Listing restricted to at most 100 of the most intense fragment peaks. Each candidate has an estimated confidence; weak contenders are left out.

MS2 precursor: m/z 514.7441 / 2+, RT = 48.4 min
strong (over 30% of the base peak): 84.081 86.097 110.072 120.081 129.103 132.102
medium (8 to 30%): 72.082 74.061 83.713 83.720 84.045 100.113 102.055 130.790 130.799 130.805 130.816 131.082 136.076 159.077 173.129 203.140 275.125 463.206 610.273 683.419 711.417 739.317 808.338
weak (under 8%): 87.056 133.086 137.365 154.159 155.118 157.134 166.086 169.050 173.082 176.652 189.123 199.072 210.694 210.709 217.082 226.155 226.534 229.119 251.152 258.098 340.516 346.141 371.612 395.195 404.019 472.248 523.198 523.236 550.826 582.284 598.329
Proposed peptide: HHSTFESAL, probability 99%
Molecular formula: C45H65N13O15 | Theoretical neutral mass: 1027.4723 Da | Precursor mass error: +1.3 ppm | Intensity explained: 42% | Protein match: Fanconi anemia group J protein (BRIP1, Q9BX63) | Protein's organism: Homo sapiens | Neutral mass: 1027.474 Da | Order taken from the database: S3-T4
Interpreted peaks:
imm(T) 74.061
imm(E-H2O) 84.045
imm(L/I) 86.097
imm(E) 102.055
imm(H) 110.072
imm(F) 120.081
y1+ 132.102
y2+ 203.140
b2+ 275.125
b4+ 463.206
b5+ 610.273
b6+ 739.317
b7-H2O+ 808.338

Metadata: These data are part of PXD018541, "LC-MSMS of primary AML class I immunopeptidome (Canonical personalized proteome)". In terms of species, the sample is from Homo sapiens. About 98 million thawed leukemic blasts were snap-frozen. MHC class I peptides were immunopurified and analysed by label-free LC-MS/MS on a Q Exactive HF, mostly in two technical replicates per sample. Conditions of this sample: material: leukemic blasts; clinical group: acute myeloid leukemia; extract: MHC class I peptides. The peptides were measured without protease digestion. What were the spectra measured on? Q Exactive HF.